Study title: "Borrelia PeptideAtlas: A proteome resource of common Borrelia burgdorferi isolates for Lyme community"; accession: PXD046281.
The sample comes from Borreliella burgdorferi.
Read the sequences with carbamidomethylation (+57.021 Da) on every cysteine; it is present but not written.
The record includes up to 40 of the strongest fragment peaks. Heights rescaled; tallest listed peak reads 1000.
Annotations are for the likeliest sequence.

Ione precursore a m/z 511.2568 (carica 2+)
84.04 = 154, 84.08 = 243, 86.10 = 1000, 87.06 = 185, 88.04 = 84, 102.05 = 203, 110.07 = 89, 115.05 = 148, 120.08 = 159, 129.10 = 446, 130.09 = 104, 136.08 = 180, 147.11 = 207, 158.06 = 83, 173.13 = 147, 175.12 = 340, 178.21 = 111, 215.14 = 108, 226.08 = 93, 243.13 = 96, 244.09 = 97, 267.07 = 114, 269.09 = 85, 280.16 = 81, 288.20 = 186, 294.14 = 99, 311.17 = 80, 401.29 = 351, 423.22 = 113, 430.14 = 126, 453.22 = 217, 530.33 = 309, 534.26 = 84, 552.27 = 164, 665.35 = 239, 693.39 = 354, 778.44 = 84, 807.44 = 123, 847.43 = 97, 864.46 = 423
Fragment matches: [(175.12, "y(1) +R"), (288.20, "y(2) +I"), (401.29, "y(3) +I"), (530.33, "y(4) +E"), (693.39, "y(5) +Y"), (807.44, "y(6) +N"), (864.46, "y(7) +G"), (847.43, "y(7)-NH3"), (215.14, "int EI-CO"), (243.13, "int EI"), (84.04, "E-H2O immonium"), (86.10, "L/I immonium"), (87.06, "N immonium"), (102.05, "E immonium"), (136.08, "Y immonium")]
Interpretation: [Acetyl]-NGNYEIIR via the M+1 peak (0.55) or [Acetyl]-N[Deamidated]GNYEIIR (0.35)
Either deamidation, or the instrument picked a heavier isotope.
Precursor neutral mass: 1020.499 Da (M+1 peak)